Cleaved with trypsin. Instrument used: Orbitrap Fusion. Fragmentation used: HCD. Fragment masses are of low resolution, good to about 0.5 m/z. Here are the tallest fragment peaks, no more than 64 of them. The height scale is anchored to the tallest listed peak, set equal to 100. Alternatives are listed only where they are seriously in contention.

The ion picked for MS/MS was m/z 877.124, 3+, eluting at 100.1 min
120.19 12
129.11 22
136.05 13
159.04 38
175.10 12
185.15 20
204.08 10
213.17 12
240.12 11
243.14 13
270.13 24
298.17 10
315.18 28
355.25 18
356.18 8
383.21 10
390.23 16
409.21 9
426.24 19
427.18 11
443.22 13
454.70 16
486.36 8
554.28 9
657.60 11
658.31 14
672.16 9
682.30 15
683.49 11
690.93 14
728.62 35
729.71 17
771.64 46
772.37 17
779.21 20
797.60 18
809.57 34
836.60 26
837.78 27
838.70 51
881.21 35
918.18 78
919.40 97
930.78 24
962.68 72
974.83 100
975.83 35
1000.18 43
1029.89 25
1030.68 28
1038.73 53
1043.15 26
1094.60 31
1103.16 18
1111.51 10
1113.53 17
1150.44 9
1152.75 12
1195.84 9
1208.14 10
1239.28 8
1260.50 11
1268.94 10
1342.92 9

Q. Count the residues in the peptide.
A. 21 amino acid residues.

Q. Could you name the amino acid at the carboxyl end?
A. K, lysine.

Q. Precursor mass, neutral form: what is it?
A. 2628.350 Da, where the mass equals 3 times (m/z − 1.00728).

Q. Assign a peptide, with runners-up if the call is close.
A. (-17.03)-QQWQQLYDTLNAWKQNLNKVK
Reliability: 99%

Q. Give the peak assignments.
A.
mz,ion
129.11,y1-18
136.05,immonium Y
159.04,immonium W
240.12,b2
409.21,b3-17
426.24,b3
486.36,y8^2 or y12^3
554.28,b4
672.16,y11^2
682.30,b5
728.62,y12^2
779.21,y13^2
797.60,y19^3
836.60,y14^2
918.18,y15^2
974.83,y16^2
1038.73,y17^2
1195.84,y19^2
1342.92,y11

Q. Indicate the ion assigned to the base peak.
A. mz=974.83; ion=y16^2; description=the last 16 residues (LYDTLNAWKQNLNKVK), charge 2+

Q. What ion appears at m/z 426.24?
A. m/z 426.24 = b3; the first 3 residues (QQW), charge 1+.

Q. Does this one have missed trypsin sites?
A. 2, C-terminal to K14 and K19.

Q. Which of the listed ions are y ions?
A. y11, y12, y13, y14, y15, y16, y17 and y19.